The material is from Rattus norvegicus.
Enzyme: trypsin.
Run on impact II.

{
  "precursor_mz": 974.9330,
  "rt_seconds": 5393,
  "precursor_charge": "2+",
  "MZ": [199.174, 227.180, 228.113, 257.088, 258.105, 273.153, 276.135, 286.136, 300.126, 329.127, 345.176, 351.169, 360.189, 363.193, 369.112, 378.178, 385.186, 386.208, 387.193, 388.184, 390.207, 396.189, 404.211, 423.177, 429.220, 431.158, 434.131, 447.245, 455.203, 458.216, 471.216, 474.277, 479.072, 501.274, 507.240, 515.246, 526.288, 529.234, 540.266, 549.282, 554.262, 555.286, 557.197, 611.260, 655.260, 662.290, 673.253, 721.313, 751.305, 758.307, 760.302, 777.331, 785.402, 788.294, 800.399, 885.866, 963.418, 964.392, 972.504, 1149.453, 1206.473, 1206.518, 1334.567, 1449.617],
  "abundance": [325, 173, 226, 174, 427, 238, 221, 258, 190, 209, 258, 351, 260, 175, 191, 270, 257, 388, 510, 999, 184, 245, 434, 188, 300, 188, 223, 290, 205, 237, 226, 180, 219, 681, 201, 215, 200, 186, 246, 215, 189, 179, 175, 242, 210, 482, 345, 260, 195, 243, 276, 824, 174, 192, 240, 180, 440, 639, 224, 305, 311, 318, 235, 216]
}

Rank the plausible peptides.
{"(-17.03)-QYLLNQGWWDEEQEK": "confident, 99%"}

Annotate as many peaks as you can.
y3 (404.211), y5 (662.290), y6 (777.331), y7 (963.418), y9 (1206.518), y10 (1334.567), b3 (388.184), b4 (501.274), b7 (800.399), y3-H2O (386.208), y3-NH3 (387.193), y4-H2O (515.246), y6-NH3 (760.302), b2-H2O (257.088), a3 (360.189), int(WDE) (431.158)